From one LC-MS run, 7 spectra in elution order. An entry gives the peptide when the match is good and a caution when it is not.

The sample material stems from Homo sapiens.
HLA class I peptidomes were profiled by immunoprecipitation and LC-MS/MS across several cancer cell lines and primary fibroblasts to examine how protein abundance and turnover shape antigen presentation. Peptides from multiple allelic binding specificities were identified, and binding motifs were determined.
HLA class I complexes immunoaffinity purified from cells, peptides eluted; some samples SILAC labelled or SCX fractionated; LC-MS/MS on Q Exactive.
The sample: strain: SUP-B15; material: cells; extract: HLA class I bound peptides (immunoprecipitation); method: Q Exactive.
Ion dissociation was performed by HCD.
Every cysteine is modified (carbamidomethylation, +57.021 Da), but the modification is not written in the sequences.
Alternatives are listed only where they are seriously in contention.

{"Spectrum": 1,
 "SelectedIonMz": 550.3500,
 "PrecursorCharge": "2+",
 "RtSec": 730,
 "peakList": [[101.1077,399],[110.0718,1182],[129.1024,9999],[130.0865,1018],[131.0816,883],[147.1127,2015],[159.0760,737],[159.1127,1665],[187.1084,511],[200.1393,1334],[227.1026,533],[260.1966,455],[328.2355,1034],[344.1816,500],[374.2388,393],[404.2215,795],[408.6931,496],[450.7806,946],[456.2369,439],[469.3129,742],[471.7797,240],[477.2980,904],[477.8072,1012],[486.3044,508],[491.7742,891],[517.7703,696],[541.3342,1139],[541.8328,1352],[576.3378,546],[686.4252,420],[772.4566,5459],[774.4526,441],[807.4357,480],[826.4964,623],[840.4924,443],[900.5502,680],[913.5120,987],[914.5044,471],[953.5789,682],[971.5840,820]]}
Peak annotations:
- y1 +K, 147.1127
- y2 +L, 260.1966
- y3 +N, 374.2388
- y5 +TT, 576.3378
- y7 +PV, 772.4566
- y8 +K, 900.5502
- y8^2, 450.7806
- y9 +A, 971.5840
- y9^2, 486.3044
- b2 +KA, 200.1393
- b3 +K, 328.2355
- b8, 840.4924
- b9 +L, 953.5789
- b9^2, 477.2980
- y1-18, 129.1024
- y1-17, 130.0865
- a1, 101.1077
- p-18^2, 541.3342
- p-17^2, 541.8328
Call: KAKPVTTNLK (confidence 99%)
Mods: none | Matched intensity: 67% | Order not shown by the fragments: P4-V5

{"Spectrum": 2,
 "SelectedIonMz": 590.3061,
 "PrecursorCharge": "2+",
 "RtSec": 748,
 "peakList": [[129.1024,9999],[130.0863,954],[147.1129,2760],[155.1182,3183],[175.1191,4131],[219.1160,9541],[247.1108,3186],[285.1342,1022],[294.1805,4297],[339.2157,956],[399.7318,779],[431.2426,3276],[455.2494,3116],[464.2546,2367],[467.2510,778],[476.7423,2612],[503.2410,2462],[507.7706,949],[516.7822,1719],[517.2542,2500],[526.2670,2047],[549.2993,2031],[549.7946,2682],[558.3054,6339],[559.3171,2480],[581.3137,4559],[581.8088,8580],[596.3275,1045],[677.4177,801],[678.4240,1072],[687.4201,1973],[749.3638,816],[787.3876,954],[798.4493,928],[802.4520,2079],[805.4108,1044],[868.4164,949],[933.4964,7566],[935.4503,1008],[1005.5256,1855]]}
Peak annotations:
- y1 +K, 147.1129
- y2 +F, 294.1805
- y3 +H, 431.2426
- y5 +KK, 687.4201
- y6 +D, 802.4520
- y7 +M, 933.4964
- y7^2, 467.2510
- y8^2 +V, 516.7822
- b2 +M(ox)V, 247.1108
- b6, 749.3638
- b8^2 +HF, 517.2542
- y1-18, 129.1024
- y1-17, 130.0863
- b7-18, 868.4164
- a2, 219.1160
- p-64^2, 558.3054
Call: M(ox)VMDKKHFK (confidence 99%)
Mods: oxidation on M1 | Matched intensity: 53% | Order not shown by the fragments: none

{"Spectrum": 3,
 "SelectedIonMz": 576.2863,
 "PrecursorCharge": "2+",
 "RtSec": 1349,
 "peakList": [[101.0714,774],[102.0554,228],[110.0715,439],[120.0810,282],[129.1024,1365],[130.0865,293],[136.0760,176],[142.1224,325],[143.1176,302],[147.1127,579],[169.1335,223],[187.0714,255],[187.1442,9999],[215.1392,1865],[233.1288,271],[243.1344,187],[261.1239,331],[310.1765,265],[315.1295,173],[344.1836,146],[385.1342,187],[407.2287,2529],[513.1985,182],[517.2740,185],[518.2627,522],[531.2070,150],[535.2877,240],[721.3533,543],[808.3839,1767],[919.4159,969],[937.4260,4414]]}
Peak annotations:
- y1 +K, 147.1127
- y2 +Y, 310.1765
- y3 +P, 407.2287
- y4 +Q, 535.2877
- y6 +GE, 721.3533
- y7 +S, 808.3839
- y8 +Q(deam), 937.4260
- b2 +TI, 215.1392
- b3 +Q(deam), 344.1836
- y1-18, 129.1024
- y1-17, 130.0865
- y4-18, 517.2740
- y4-17, 518.2627
- y8-18, 919.4159
- a2, 187.1442
- internal-GE, 187.0714
- internal-PY-28, 233.1288
- internal-IQ(deam), 243.1344
- internal-PY, 261.1239
- internal-GEQ, 315.1295
- immonium Q, 101.0714
- immonium E, 102.0554
- immonium Y, 136.0760
Call: TIQ(deam)SGEQPYK (confidence 99%)
Mods: deamidation on Q3 | Matched intensity: 93% | Order not shown by the fragments: T1-I2, G5-E6

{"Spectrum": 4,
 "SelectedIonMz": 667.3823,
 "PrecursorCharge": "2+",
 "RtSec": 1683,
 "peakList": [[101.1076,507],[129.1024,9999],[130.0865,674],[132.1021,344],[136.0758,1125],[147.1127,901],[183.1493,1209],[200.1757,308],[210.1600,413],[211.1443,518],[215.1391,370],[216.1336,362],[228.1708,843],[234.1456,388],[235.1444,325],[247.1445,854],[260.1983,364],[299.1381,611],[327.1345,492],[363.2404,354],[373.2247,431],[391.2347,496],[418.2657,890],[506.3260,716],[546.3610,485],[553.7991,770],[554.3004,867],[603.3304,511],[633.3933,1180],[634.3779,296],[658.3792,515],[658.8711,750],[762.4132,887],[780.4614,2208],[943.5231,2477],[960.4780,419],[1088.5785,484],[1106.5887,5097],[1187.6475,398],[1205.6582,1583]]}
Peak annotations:
- y1 +K, 147.1127
- y2 +L, 260.1983
- y4 +GT, 418.2657
- y5 +K, 546.3610
- y6 +S, 633.3933
- y7 +F, 780.4614
- y8 +Y, 943.5231
- y9 +Y, 1106.5887
- y9^2, 553.7991
- y10 +V, 1205.6582
- y10^2, 603.3304
- b2 +KV, 228.1708
- b3 +Y, 391.2347
- b4 +Y, 554.3004
- b10, 1187.6475
- y1-18, 129.1024
- y1-17, 130.0865
- y9-18, 1088.5785
- b2-18, 210.1600
- b2-17, 211.1443
- b3-18, 373.2247
- a1, 101.1076
- a2, 200.1757
- a3, 363.2404
- p-18^2, 658.3792
- p-17^2, 658.8711
- internal-TL, 215.1391
- internal-SK, 216.1336
- internal-YY-28, 299.1381
- internal-YY, 327.1345
- immonium Y, 136.0758
Call: KVYYFSKGTLK (confidence 99%)
Mods: none | Matched intensity: 87% | Order not shown by the fragments: G8-T9

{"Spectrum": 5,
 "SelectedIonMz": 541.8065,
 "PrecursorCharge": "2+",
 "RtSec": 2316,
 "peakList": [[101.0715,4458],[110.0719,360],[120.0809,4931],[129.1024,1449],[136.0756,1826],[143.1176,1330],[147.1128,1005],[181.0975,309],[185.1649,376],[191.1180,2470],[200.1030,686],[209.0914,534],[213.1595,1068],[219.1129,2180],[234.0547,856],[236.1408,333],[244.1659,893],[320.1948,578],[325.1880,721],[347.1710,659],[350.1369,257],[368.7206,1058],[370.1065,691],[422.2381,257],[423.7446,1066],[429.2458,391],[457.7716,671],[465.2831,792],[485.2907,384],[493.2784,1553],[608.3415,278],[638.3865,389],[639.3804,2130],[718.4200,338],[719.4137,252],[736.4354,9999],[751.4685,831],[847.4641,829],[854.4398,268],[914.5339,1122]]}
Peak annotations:
- y1 +K, 147.1128
- y2 +P, 244.1659
- y4 +NA, 429.2458
- y6 +PL, 639.3804
- y6^2, 320.1948
- y7 +P, 736.4354
- y7^2, 368.7206
- b2 +FA, 219.1129
- b3 +Q, 347.1710
- y1-18, 129.1024
- y7-17, 719.4137
- y8-17, 847.4641
- a2, 191.1180
- internal-AQ, 200.1030
- internal-PLN, 325.1880
- internal-PPLN, 422.2381
- internal-PPLNA, 493.2784
- immonium Q, 101.0715
- immonium F, 120.0809
Call: FAQPPLNAPK (confidence 99%)
Mods: none | Matched intensity: 72% | Order not shown by the fragments: F1-A2, P5-L6, N7-A8

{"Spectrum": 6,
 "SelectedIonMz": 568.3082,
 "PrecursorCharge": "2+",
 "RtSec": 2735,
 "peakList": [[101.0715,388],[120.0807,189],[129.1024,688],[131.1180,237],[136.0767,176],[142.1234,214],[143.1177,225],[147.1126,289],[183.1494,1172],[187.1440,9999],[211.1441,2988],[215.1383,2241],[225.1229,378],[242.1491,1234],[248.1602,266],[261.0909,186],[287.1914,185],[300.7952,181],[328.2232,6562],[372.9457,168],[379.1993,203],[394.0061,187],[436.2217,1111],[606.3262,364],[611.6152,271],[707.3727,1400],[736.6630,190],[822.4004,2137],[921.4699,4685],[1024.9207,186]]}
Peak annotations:
- y1 +K, 147.1126
- y2 +T, 248.1602
- y3 +M, 379.1993
- y4 +G, 436.2217
- y6 +GI, 606.3262
- y7 +T, 707.3727
- y8 +D, 822.4004
- y9 +V, 921.4699
- b2 +TL, 215.1383
- y1-18, 129.1024
- a2, 187.1440
Call: TLVDTGIGMTK (confidence 50%); or TIVDTGIGMTK (confidence 50%)
The sequence fits with Ile and with Leu.

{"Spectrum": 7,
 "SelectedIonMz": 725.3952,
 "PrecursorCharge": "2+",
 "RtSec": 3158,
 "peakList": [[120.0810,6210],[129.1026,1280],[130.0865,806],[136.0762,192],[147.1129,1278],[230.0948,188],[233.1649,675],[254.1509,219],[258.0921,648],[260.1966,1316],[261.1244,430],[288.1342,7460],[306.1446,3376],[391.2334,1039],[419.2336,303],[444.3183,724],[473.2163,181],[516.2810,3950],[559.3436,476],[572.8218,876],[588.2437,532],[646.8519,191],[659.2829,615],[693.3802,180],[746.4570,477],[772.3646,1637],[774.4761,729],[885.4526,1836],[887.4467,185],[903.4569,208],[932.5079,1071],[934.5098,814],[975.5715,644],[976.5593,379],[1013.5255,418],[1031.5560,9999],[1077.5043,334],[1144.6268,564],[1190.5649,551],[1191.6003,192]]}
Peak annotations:
- y1 +K, 147.1129
- y2 +L, 260.1966
- y4 +AL, 444.3183
- y5 +D, 559.3436
- y7 +SK, 774.4761
- y8 +C, 934.5098
- y9 +P, 1031.5560
- y10 +L, 1144.6268
- y10^2, 572.8218
- b3 +ASF, 306.1446
- b4 +L, 419.2336
- b5 +P, 516.2810
- b10, 1077.5043
- y1-18, 129.1026
- y1-17, 130.0865
- b3-18, 288.1342
- a4, 391.2334
- internal-PC-28, 230.0948
- internal-PC, 258.0921
- internal-PCSK, 473.2163
- internal-PCSKD, 588.2437
- internal-PCSKDA, 659.2829
- immonium F, 120.0810
Call: ASFLPCSKDALLK (confidence 99%)
Mods: only the fixed ones | Matched intensity: 82% | Order not shown by the fragments: A1-F3, S7-K8